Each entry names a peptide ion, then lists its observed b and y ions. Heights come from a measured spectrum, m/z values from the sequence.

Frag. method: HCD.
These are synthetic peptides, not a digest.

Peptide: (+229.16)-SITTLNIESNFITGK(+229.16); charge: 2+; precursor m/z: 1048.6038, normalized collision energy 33
317.202: 46% b1
376.276: 28% y1
430.286: 54% b2
433.297: 65% y2
531.334: 56% b3
534.345: 100% y3
632.382: 50% b4
647.429: 35% y4
745.466: 62% b5
794.497: 31% y5
859.509: 85% b6
908.540: 25% y6
972.593: 45% b7
995.572: 42% y7
1101.635: 32% b8
1124.615: 69% y8
1237.699: 20% y9
1302.710: 19% b10
1351.742: 48% y10
1449.779: 10% b11
1464.826: 18% y11
1562.863: 19% b12
1565.874: 12% y12

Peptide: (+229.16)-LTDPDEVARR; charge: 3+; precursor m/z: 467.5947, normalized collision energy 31
175.119: 7% y1
251.166: 6% y4^2
315.688: 30% y5^2
343.254: 2% b1
373.201: 1% y6^2
402.257: 2% y3
421.728: 100% y7^2
444.302: 2% b2
501.326: 1% y4
559.329: 52% b3
613.833: 2% b9^2
771.409: 8% b5
900.451: 2% b6

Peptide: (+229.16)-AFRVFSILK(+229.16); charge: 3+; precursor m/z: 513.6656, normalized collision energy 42
245.184: 3% y2^2
301.207: 28% b1
302.692: 42% b3^2
352.226: 3% b4^2
376.276: 81% y1
425.760: 5% b5^2
448.276: 20% b2
469.276: 21% b6^2
489.360: 100% y2
525.819: 16% b7^2
546.361: 2% y7^2
582.361: 12% b8^2
602.444: 25% y3
619.895: 7% y8^2
689.476: 37% y4
836.544: 16% y5
850.514: 2% b5
935.613: 7% y6
937.546: 7% b6
1050.630: 7% b7
1163.714: 5% b8

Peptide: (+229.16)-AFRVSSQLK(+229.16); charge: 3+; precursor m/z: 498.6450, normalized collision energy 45
301.207: 61% b1
302.692: 25% b3^2
309.213: 5% y3^2
352.226: 2% b4^2
376.276: 100% y1
395.742: 4% b5^2
396.245: 1% y5^2
439.258: 6% b6^2
448.276: 53% b2
489.360: 55% y2
503.288: 19% b7^2
559.830: 4% b8^2
597.364: 4% y8^2
604.377: 6% b3
617.418: 13% y3
704.450: 18% y4
790.477: 4% b5
791.482: 29% y5
877.509: 13% b6
890.551: 12% y6
1005.568: 8% b7
1118.652: 2% b8

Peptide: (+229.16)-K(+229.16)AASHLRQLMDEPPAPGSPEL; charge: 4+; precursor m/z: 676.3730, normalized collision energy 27
358.197: 17% y3
570.668: 6% b11^3
599.304: 11% y6
613.682: 8% b12^3
646.033: 20% b13^3
675.922: 100% b8^2
678.384: 5% b14^3
702.063: 24% b15^3
753.421: 2% b17^3
782.432: 2% b18^3
855.498: 2% b11^2
920.019: 6% b12^2
1052.590: 5% b15^2

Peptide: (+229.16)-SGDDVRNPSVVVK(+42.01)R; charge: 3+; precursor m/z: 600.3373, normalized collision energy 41
175.119: 12% y1
317.202: 2% b1
345.224: 2% y2
413.761: 2% y7^2
430.227: 9% b6^2
444.293: 3% y3
487.249: 4% b7^2
489.251: 11% b3
543.361: 5% y4
548.833: 2% y9^2
579.291: 4% b9^2
598.367: 100% y10^2
604.278: 52% b4
628.825: 9% b10^2
642.430: 5% y5
655.881: 7% y11^2
678.359: 13% b11^2
703.346: 3% b5
727.894: 5% b12^2
729.462: 5% y6
812.946: 3% b13^2
826.515: 18% y7
940.557: 9% y8

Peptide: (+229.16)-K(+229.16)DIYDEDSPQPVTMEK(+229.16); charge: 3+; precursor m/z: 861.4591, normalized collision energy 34
294.218: 2% b1^2
351.731: 33% b2^2
369.207: 1% y4^2
376.276: 26% y1
408.273: 8% b3^2
467.267: 24% y6^2
489.805: 8% b4^2
505.318: 25% y2
547.318: 61% b5^2
579.823: 7% y8^2
587.428: 4% b1
611.840: 13% b6^2
623.339: 2% y9^2
636.359: 26% y3
669.353: 100% b7^2
702.455: 12% b2
712.869: 61% b8^2
737.406: 64% y4
761.396: 18% b9^2
815.539: 3% b3
825.425: 58% b10^2
836.475: 12% y5
873.951: 2% b11^2
923.485: 4% b12^2
933.528: 91% y6
974.009: 1% b13^2
978.602: 2% b4
1061.586: 4% y7
1093.629: 8% b5
1158.639: 7% y8
1222.672: 3% b6
1245.671: 4% y9
1337.699: 11% b7
1424.731: 7% b8
1649.842: 2% b10

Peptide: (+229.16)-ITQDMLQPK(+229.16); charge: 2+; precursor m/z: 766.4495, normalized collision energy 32
343.254: 27% b1
376.276: 8% y1
444.302: 10% b2
473.328: 100% y2
572.361: 6% b3
601.387: 12% y3
687.387: 43% b4
714.471: 8% y4
818.428: 23% b5
845.512: 18% y5
931.512: 27% b6
960.539: 8% y6
1059.571: 48% b7
1088.597: 5% y7
1189.645: 21% y8

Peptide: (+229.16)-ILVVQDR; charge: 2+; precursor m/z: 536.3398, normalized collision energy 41
175.119: 100% y1
290.146: 6% y2
343.254: 45% b1
418.204: 6% y3
456.338: 63% b2
517.273: 10% y4
555.407: 70% b3
616.341: 11% y5
654.475: 20% b4
729.425: 27% y6
782.534: 4% b5
897.561: 10% b6

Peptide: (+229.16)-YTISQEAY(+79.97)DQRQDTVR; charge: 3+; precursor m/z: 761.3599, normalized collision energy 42
175.119: 100% y1
274.187: 13% y2
375.235: 84% y3
387.714: 5% y6^2
393.234: 41% b1
451.744: 72% y7^2
490.262: 17% y4
494.281: 68% b2
509.257: 4% y8^2
607.365: 40% b3
618.321: 21% y5
630.772: 1% y9^2
666.291: 4% y10^2
694.397: 27% b4
822.456: 15% b5
838.357: 2% y13^2
896.909: 3% b12^2
902.480: 6% y7
945.423: 4% y15^2
951.498: 14% b6
954.422: 4% b13^2
1022.536: 5% b7
1380.592: 2% b9
1675.707: 1% y13

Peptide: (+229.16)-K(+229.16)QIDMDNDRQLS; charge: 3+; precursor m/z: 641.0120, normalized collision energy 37
106.050: 4% y1
219.134: 5% y2
294.218: 29% b1^2
358.247: 50% b2^2
414.789: 14% b3^2
472.302: 100% b4^2
503.294: 48% y4
537.823: 14% b5^2
587.428: 23% b1
595.336: 55% b6^2
618.321: 5% y5
652.358: 19% b7^2
709.871: 54% b8^2
715.487: 10% b2
732.363: 46% y6
787.922: 8% b9^2
847.390: 7% y7
978.431: 33% y8
1093.458: 12% y9
1206.542: 6% y10
1334.600: 4% y11

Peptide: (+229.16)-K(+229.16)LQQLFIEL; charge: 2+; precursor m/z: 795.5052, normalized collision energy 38
132.102: 1% y1
374.229: 1% y3
478.818: 84% b4^2
535.360: 100% b5^2
587.428: 8% b1
608.895: 70% b6^2
665.437: 13% b7^2
700.512: 3% b2
729.958: 8% b8^2
828.571: 6% b3
956.629: 8% b4
1069.713: 6% b5
1216.782: 4% b6